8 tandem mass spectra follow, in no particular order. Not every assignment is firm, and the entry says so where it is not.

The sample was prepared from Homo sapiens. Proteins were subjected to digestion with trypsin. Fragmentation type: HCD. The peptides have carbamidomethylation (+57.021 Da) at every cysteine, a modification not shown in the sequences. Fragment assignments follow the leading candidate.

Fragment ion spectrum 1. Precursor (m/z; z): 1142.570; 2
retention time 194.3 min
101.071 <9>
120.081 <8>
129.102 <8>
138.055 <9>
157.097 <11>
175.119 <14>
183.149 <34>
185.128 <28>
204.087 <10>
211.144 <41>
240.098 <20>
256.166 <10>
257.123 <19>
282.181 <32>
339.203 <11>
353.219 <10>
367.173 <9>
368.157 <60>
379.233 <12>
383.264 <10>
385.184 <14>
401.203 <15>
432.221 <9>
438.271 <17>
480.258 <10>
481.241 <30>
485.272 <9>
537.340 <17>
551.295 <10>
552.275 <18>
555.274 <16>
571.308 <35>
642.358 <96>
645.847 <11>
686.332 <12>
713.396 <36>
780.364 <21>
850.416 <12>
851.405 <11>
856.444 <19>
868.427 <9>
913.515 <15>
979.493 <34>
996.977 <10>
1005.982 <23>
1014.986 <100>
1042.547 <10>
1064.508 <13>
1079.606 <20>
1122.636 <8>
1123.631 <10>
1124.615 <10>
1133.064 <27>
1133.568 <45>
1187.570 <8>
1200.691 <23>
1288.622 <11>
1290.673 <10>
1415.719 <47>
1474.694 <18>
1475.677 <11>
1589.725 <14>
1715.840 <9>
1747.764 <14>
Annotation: 175.119 y1, 432.221 y3, 642.358 y5, 713.396 y6, 913.515 y8, 1042.547 y9, 1415.719 y12, 257.123 b2, 385.184 b3, 868.427 b9, 240.098 b2-NH3, 367.173 b3-H2O, 368.157 b3-NH3, 480.258 b4-H2O, 481.241 b4-NH3, 551.295 b5-H2O, 552.275 b5-NH3, 780.364 b8-NH3, 850.416 b9-H2O, 851.405 b9-NH3, 101.071 a1, 1133.064 precursor-H2O++, 1133.568 precursor-NH3++, 183.149 int(PL-CO), 185.128 int(LA), 211.144 int(PL), 282.181 int(LAP), 339.203 int(PLQ), 401.203 int(ESLA), 120.081 imm F
Potential peptides:
1. QQQLAGNGAPFEESLAPLQER as its M+1 isotope | 85%
2. something unlisted | 15%
Mods: none | From protein: Signal transducer and activator of transcription 6 (STAT6, P42226)

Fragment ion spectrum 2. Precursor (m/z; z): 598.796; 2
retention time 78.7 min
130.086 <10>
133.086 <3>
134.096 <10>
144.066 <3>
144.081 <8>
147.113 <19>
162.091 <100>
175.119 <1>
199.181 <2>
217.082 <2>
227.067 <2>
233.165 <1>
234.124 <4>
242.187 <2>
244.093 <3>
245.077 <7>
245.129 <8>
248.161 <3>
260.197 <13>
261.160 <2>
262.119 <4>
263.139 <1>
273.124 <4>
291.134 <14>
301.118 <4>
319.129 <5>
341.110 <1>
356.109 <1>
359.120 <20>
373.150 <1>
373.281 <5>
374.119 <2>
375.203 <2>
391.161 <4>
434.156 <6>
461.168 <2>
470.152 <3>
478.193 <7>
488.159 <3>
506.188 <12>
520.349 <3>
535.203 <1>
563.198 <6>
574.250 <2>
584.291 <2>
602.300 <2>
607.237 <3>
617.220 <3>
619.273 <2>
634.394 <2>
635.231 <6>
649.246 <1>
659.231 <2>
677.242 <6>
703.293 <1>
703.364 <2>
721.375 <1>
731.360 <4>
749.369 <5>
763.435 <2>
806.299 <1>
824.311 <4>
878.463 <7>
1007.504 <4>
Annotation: 147.113 y1, 260.197 y2, 373.281 y3, 520.349 y4, 634.394 y5, 763.435 y6, 878.463 y7, 1007.504 y8, 319.129 b2, 434.156 b3, 563.198 b4, 677.242 b5, 824.311 b6, 130.086 y1-NH3, 242.187 y2-H2O, 301.118 b2-H2O, 659.231 b5-H2O, 806.299 b6-H2O, 162.091 a1, 291.134 a2, 535.203 a4, 649.246 a5, 217.082 int(ED-CO), 227.067 int(ED-H2O), 233.165 int(FI-CO), 234.124 int(NF-CO), 244.093 int(EN), 245.077 int(ED), 261.160 int(FI), 262.119 int(NF), 341.110 int(DEN-H2O), 356.109 int(EDE-H2O), 359.120 int(DEN), 373.150 int(ENF-H2O), 374.119 int(EDE), 375.203 int(NFI), 391.161 int(ENF), 488.159 int(EDEN), 506.188 int(DENF)
Potential peptides:
1. [Acetyl]-FEDENFILK | 99%
Mods: acetylation on the N-terminus | From protein: Peptidyl-prolyl cis-trans isomerase A (PPIA, P62937)

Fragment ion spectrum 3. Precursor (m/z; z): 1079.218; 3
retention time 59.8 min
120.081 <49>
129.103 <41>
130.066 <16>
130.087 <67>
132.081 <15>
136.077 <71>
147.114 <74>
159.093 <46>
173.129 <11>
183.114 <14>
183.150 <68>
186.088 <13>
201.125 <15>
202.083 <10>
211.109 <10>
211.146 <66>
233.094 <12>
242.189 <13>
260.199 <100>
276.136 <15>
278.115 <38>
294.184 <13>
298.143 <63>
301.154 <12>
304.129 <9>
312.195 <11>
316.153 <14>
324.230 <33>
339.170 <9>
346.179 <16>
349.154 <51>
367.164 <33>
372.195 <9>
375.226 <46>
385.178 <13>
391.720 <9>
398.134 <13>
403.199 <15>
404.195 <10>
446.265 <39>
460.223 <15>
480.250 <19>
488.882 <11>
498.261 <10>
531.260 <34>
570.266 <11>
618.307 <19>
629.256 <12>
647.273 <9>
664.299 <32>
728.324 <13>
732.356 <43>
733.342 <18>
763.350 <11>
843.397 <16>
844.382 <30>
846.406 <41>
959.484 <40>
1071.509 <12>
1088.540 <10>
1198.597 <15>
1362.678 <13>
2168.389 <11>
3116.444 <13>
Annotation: 147.114 y1, 260.199 y2, 375.226 y3, 446.265 y4, 618.307 y6, 732.356 y7, 959.484 y9, 480.250 y9++, 1362.678 y12, 316.153 b3, 664.299 b6, 129.103 y1-H2O, 130.087 y1-NH3, 242.189 y2-H2O, 843.397 y8-NH3, 298.143 b3-H2O, 647.273 b6-NH3, 173.129 int(SI-CO), 183.114 int(SI-H2O), 183.150 int(PL-CO), 186.088 int(NA), 201.125 int(SI), 202.083 int(SN), 211.146 int(PL), 276.136 int(FQ), 278.115 int(YN), 294.184 int(TPL-H2O), 301.154 int(SNV), 312.195 int(TPL), 324.230 int(PLI), 349.154 int(YNA), 404.195 int(FQQ), 120.081 imm F, 136.077 imm Y, 159.093 imm W
Potential peptides:
1. DSIYNAVSIWSNVTPLIFQQVQNGDADIK | 90%
Mods: none | From protein: Matrix metalloproteinase-26 (MMP26, Q9NRE1)

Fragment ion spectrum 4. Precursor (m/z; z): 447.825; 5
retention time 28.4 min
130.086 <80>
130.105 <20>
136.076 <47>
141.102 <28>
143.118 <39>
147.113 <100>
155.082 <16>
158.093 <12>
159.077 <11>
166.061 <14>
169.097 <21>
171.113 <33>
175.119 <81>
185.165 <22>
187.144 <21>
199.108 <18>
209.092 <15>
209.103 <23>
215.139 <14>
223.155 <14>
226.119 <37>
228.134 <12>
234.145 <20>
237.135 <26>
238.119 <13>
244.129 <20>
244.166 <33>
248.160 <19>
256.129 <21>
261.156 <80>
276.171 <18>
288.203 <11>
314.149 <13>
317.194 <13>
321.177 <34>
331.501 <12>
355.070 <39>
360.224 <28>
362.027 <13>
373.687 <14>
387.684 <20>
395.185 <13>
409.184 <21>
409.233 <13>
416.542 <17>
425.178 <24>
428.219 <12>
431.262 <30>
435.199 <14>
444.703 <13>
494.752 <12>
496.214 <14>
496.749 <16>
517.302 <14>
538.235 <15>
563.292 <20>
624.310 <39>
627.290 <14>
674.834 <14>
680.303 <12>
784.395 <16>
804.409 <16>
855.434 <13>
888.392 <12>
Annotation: 147.113 y1, 261.156 y2, 360.224 y3, 431.262 y4, 784.395 y7, 855.434 y8, 428.219 y8++, 496.749 y9++, 331.501 y9+++, 624.310 y12++, 416.542 y12+++, 674.834 y13++, 276.171 b2, 538.235 b4, 387.684 b6++, 494.752 b8++, 130.086 y1-NH3, 244.129 y2-NH3, 238.119 int(TPG-H2O), 256.129 int(TPG), 425.178 int(HASE)
Potential peptides:
1. FKM[Oxidation]DVHITPGTHASEHAVNK | 99%
Mods: oxidation on M3 | From protein: Cytosolic iron-sulfur assembly component 2B (CIAO2B, Q9Y3D0)

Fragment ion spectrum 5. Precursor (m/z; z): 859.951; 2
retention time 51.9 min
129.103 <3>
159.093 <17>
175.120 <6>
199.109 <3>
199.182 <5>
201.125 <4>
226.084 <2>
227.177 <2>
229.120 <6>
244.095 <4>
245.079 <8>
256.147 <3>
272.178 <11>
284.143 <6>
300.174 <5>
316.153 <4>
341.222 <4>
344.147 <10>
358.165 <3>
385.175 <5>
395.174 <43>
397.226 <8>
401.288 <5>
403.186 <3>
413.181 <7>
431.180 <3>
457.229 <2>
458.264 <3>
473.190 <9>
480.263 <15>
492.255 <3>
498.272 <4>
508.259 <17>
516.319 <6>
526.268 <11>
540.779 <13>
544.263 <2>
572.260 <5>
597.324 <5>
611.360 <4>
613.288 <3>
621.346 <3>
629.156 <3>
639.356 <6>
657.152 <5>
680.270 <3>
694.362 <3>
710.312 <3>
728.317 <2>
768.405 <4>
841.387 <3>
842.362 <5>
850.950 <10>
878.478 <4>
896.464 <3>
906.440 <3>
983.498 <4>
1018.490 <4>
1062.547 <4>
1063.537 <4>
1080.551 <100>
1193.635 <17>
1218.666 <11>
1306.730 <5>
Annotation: 175.120 y1, 401.288 y3, 516.319 y4, 768.405 y6, 896.464 y7, 983.498 y8, 492.255 y8++, 1080.551 y9, 540.779 y9++, 1193.635 y10, 597.324 y10++, 1306.730 y11, 413.181 b3, 526.268 b4, 639.356 b5, 1062.547 y9-H2O, 1063.537 y9-NH3, 395.174 b3-H2O, 508.259 b4-H2O, 621.346 b5-H2O, 199.109 a2, 498.272 a4, 611.360 a5, 850.950 precursor-H2O++, 199.182 int(LL-CO), 201.125 int(DI-CO), 227.177 int(LL), 229.120 int(DI), 256.147 int(PW-CO), 272.178 int(WL-CO), 284.143 int(PW), 300.174 int(WL), 344.147 int(N[Deamidated]DI), 397.226 int(PWL), 680.270 int(PSQHN[Deamidated]D), 159.093 imm W
Potential peptides:
1. EPWLLPSQHN[Deamidated]DIIR | 98%
Mods: deamidation on N10 | From protein: Neutral alpha-glucosidase AB (GANAB, Q14697)

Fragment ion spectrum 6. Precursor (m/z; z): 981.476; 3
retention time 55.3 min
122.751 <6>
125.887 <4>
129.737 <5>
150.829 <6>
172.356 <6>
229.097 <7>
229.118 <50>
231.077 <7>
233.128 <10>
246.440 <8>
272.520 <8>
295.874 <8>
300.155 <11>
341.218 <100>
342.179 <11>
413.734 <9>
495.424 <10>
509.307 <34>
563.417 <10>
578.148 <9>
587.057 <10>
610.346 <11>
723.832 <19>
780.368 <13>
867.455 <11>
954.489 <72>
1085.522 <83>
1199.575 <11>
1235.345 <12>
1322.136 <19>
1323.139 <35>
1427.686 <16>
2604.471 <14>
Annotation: 341.218 y3, 509.307 y5, 867.455 y8, 954.489 y9, 1085.522 y10, 1322.136 y23++, 229.118 b2, 300.155 b3, 342.179 int(INN)
Potential peptides:
1. LDAPYNFNHPFSINNLMSEQTPAPPK | 90%
Mods: none | From protein: Hepatocyte nuclear factor 3-gamma (FOXA3, P55318)

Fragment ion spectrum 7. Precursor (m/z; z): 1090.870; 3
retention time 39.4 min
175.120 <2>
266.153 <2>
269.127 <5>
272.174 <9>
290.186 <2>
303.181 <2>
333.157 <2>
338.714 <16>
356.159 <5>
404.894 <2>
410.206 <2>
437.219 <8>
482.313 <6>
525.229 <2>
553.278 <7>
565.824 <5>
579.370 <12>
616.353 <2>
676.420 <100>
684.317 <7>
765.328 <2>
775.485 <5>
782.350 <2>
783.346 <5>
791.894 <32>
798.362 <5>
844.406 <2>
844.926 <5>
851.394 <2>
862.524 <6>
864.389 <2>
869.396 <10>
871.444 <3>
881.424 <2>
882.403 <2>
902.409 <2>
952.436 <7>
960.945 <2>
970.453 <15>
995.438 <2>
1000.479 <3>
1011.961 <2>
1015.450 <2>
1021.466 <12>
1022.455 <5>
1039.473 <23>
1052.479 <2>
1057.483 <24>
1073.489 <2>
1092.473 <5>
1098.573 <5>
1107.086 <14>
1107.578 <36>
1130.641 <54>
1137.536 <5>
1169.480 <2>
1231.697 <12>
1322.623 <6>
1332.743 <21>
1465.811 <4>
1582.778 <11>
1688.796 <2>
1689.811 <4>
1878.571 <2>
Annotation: 175.120 y1, 272.174 y2, 482.313 y4, 579.370 y5, 290.186 y5++, 676.420 y6, 338.714 y6++, 775.485 y7, 862.524 y8, 1130.641 y11, 565.824 y11++, 1231.697 y12, 616.353 y12++, 1332.743 y13, 1107.578 y23++, 553.278 b5, 684.317 b6, 798.362 b7, 869.396 b8, 970.453 b9, 1057.483 b10, 1322.623 b13, 1098.573 y23-H2O++, 851.394 b8-H2O, 952.436 b9-H2O, 1039.473 b10-H2O, 782.350 b16-H2O++, 960.945 b20-H2O++, 1011.961 b21-NH3++, 266.153 int(PPA), 269.127 int(PGN), 356.159 int(PGNS), 410.206 int(PPAGS)
Potential peptides:
1. THTNVMNATSPPAGSN[Deamidated]GNSVTTPGNSVPPPLPR | 80%
2. THTNVMNATSPPAGSNGN[Deamidated]SVTTPGNSVPPPLPR | 15%
From protein: WD repeat-containing protein 20 (WDR20, Q8TBZ3)

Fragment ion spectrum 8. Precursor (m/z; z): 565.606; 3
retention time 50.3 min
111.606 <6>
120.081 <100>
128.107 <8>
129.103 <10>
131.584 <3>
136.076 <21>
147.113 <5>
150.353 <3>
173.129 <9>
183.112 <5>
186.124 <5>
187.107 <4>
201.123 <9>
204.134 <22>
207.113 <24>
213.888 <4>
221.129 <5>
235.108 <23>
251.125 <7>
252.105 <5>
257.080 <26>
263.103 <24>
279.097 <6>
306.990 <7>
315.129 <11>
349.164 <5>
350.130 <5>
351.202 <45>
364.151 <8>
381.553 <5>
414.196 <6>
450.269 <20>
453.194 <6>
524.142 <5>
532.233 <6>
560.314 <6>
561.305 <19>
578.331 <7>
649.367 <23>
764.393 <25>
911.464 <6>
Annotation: 147.113 y1, 204.134 y2, 351.202 y3, 450.269 y4, 578.331 y5, 649.367 y6, 764.393 y7, 911.464 y8, 201.123 b2, 129.103 y1-H2O, 186.124 y2-H2O, 187.107 y2-NH3, 561.305 y5-NH3, 183.112 b2-H2O, 173.129 a2, 207.113 int(YA-CO), 235.108 int(YA), 263.103 int(FD), 279.097 int(DY), 315.129 int(DAQ), 364.151 int(TFD), 414.196 int(DAQV), 120.081 imm F, 136.076 imm Y
Potential peptides:
1. VTFDYASFDAQVFGK | 99%
Mods: none | From protein: Myelin transcription factor 1 (MYT1, Q01538)